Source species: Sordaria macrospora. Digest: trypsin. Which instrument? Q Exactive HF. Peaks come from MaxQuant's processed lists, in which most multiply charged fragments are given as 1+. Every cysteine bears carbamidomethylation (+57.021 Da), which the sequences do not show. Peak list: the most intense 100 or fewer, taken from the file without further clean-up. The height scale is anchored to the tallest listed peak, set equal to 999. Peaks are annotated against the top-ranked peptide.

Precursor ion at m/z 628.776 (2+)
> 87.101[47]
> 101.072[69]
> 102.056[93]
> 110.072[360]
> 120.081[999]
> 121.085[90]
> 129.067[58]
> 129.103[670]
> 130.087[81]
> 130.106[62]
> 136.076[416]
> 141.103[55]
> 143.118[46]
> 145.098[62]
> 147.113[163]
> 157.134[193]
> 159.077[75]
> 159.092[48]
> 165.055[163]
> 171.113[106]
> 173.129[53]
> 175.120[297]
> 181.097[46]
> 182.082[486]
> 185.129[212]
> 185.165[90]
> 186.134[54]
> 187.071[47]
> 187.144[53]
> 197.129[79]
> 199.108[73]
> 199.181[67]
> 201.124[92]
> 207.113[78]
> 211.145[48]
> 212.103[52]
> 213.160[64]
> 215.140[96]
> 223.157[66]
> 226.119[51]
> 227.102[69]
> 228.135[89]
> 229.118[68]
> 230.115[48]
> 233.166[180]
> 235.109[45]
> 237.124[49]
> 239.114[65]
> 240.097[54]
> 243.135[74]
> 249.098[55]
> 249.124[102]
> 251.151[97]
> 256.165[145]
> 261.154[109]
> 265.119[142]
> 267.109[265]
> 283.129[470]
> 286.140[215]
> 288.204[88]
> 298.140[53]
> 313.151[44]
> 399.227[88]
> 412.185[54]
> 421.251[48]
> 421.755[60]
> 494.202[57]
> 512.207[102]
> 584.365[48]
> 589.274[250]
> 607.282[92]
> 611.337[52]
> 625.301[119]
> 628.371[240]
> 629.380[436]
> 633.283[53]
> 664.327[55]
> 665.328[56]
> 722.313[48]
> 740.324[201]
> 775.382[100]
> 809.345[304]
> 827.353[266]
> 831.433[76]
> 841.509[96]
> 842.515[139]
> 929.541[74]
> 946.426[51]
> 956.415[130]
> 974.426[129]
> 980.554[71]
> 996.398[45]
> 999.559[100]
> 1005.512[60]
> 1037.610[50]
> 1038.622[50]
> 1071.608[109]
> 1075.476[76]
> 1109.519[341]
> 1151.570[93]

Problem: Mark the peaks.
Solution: 182.08 y1 +Y | 283.13 y2 +T | 267.11 b2 +HE | 512.21 b5 +TGS | 625.30 b6 +I | 313.15 b6 2+ | 740.32 b7 +D | 827.35 b8 +S | 974.43 b9 +F | 1075.48 b10 +T | 265.12 y2-H2O | 412.19 y3-H2O | 249.10 b2-H2O | 494.20 b5-H2O | 607.28 b6-H2O | 722.31 b7-H2O | 809.35 b8-H2O | 956.42 b9-H2O | 239.11 a2 | 946.43 a9 | 159.08 internal TG | 173.13 internal SI-CO | 201.12 internal SI | 207.11 internal SF-CO | 229.12 internal ID | 235.11 internal SF | 249.12 internal FT | 102.06 imm(E) | 110.07 imm(H) | 120.08 imm(F) | 136.08 imm(Y) | 121.09 imm(F) M+1

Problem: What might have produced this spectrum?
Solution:
- HETGSIDSFTY | 99%

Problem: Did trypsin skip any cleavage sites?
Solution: Zero missed sites.

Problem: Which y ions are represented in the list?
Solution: y1 and y2.

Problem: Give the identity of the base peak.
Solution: That's imm(F) at m/z 120.081, in other words the immonium ion of phenylalanine.

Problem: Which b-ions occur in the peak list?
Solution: b2, b5, b6, b7, b8, b9 and b10.